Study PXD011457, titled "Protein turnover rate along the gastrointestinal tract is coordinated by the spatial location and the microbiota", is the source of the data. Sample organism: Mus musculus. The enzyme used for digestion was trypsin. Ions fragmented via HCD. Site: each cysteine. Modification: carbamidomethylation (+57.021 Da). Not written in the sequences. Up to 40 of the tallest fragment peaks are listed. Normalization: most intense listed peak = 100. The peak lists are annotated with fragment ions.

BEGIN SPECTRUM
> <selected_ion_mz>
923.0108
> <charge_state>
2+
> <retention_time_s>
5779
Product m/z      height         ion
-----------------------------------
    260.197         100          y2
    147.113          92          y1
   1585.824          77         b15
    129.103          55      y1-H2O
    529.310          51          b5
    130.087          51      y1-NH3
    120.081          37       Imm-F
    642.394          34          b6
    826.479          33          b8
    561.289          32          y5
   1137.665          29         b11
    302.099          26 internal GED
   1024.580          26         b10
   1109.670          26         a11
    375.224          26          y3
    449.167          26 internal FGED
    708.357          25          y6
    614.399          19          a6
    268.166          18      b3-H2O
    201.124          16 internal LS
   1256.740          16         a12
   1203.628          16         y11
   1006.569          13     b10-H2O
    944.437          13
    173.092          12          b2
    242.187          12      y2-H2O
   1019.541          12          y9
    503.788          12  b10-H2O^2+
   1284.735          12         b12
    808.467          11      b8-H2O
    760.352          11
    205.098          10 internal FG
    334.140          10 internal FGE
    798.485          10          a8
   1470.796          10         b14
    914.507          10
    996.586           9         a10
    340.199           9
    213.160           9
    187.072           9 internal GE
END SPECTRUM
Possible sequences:
1. ATLSRIPSPTLFGEDIK	0.99
Calculated mass: 1844.0044 Da | Explained intensity: 95% | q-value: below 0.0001 | From protein: Sucrase-isomaltase, intestinal (Sis, F8VQM5) | Position in protein: 118-134 | Taxon: Mus musculus